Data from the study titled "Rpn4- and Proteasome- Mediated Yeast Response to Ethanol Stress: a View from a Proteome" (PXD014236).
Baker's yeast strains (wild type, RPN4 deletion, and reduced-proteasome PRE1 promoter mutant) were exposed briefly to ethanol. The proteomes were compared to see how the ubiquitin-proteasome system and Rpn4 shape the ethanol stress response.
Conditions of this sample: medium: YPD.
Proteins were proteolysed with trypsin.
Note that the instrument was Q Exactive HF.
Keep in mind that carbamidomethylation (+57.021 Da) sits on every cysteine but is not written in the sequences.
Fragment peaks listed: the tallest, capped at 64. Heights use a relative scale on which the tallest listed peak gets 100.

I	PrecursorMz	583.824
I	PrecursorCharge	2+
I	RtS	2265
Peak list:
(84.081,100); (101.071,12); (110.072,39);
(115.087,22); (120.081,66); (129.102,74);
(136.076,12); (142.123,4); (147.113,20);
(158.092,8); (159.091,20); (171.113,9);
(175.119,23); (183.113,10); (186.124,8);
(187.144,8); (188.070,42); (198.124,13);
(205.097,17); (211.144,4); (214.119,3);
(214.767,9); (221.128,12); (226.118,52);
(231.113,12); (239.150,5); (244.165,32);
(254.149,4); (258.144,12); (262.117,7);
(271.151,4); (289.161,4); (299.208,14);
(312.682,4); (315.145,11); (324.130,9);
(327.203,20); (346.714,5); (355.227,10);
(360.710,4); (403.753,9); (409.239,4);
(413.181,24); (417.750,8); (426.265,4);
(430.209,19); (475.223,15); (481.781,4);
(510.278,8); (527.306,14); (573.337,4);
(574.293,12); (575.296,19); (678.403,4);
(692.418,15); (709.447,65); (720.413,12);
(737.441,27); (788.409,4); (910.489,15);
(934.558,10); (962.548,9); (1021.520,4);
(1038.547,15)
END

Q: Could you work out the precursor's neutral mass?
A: Taking the proton mass 1.00728 off the m/z and then multiplying by 2 gives 1165.633 Da.

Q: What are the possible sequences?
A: KQNRPLPQW
Estimated confidence: secure, 99%

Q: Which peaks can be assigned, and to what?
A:
K-NH3 immonium 84.081
Q immonium 101.071
W immonium 159.091
y1+ 205.097
b2-H2O+ 239.150
b5++ 312.682
y2-H2O+ 315.145
b6-NH3++ 360.710
b7-NH3++ 409.239
y3-NH3+ 413.181
b7++ 417.750
y3+ 430.209
b8++ 481.781
b4-NH3+ 510.278
b4+ 527.306
a6+ 709.447
b6-NH3+ 720.413
b6+ 737.441
y7+ 910.489
a8+ 934.558
b8+ 962.548
y8-NH3+ 1021.520
y8+ 1038.547

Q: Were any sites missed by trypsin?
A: Uncut after K1; total 1.

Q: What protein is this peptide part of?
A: Large ribosomal subunit protein eL39 (RPL39, P04650), residues 18 to 26.

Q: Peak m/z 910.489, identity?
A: m/z 910.489 corresponds to y7+, i.e. the last 7 residues (NRPLPQW), charge 1+.